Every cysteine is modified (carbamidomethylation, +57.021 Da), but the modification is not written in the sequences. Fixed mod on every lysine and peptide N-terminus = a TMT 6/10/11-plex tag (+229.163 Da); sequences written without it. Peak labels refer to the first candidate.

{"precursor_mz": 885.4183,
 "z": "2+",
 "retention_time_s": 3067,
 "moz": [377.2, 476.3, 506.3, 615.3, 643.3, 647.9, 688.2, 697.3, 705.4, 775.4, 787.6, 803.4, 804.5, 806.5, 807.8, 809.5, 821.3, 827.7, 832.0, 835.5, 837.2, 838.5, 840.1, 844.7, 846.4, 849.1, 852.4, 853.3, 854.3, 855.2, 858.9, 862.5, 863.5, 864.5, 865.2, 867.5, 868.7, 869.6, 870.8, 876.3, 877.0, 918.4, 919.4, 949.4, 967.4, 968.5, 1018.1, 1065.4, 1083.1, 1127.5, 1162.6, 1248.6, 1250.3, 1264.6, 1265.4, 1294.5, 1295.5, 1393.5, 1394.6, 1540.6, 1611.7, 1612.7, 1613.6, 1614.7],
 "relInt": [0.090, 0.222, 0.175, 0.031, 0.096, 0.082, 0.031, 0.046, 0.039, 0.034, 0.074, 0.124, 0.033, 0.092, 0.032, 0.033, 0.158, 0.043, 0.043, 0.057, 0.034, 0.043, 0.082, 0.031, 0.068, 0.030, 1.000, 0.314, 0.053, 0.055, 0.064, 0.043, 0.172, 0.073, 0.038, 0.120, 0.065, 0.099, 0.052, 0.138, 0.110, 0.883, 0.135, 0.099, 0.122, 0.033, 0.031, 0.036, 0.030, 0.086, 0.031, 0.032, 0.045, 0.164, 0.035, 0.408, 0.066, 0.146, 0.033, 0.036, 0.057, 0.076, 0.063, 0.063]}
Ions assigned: 476.3 [y4+], 705.4 [y6+], 852.4 [y7+], 967.4 [y8+], 1127.5 [y9+], 1264.6 [y10+], 1393.5 [y11+], 506.3 [b2+], 643.3 [b3+], 803.4 [b4+], 918.4 [b5+], 1065.4 [b6+], 1294.5 [b8+], 647.9 [b8++], 835.5 [y7-NH3+], 949.4 [y8-H2O+], 1162.6 [b7-NH3+], 615.3 [a3+], 775.4 [a4+], 377.2 [y3+ or b1+], 876.3 [p-H2O++], 804.5 [b4+ isotope], 853.3 [y7+ isotope], 919.4 [b5+ isotope], 968.5 [y8+ isotope], 1265.4 [y10+ isotope], 1295.5 [b8+ isotope], 1394.6 [y11+ isotope]
Candidate: FEHCN[Deamidated]FNDVTTR
Reliability: confident
Modifications: deamidation on N5
Chemical formula: C73[13C]4H113N20[15N]O25S
Monoisotopic mass: 1768.8042 Da
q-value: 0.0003
Species: Homo sapiens
Precursor neutral mass: 1768.822 Da

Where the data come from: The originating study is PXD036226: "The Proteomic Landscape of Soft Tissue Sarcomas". The sample under study is from Homo sapiens. Conditions of this sample: material: formalin-fixed paraffin-embedded tumour tissue; clinical group: soft tissue sarcoma; mixed: 10 sarcoma patient samples plus pooled reference; fraction: high-pH fraction 05. The digest was prepared with trypsin. Setup: Orbitrap Fusion Lumos, CID. Expect fragment mass errors of up to 0.5 m/z.